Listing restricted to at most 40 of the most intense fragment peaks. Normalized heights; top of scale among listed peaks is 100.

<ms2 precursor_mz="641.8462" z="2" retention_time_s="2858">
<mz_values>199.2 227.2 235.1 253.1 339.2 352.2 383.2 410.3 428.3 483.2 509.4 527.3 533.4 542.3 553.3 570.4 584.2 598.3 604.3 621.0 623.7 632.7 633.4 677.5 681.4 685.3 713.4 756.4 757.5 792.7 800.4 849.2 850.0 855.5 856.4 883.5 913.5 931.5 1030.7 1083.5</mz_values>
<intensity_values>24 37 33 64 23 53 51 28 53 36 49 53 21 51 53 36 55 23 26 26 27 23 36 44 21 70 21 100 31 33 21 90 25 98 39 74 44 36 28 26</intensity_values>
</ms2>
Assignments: 235.1 [y2-H2O]; 253.1 [y2]; 352.2 [y3]; 410.3 [b5-H2O]; 428.3 [b5]; 483.2 [y4]; 527.3 [b6]; 584.2 [y5]; 598.3 [b7]; 632.7 [prec-H2O++]; 681.4 [b8-H2O]; 685.3 [y6]; 756.4 [y7]; 757.5 [y7 isotope]; 800.4 [b9]; 855.5 [y8]; 856.4 [y8 isotope]; 913.5 [b10-H2O]; 931.5 [b10]; 1030.7 [b11]
Proposed sequence: LGASVVATTMVPH (confidence 99%)
Modifications: none
Matched intensity: 54%
Bonds covered: 7 of 12
Protein: DoxX family protein (H641_02078, U1FE81)
Neutral mass: 1281.678 Da
Cleavage: one end was not made by the enzyme
Order taken from the database: L1-V5, P12-H13

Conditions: The biological source of the sample is Cutibacterium granulosum DSM 20700. Proteolytic enzyme: trypsin. The mass spectrometer used was Orbitrap Fusion Lumos, with CID as the fragmentation method. Fragment tolerance: 0.5 m/z.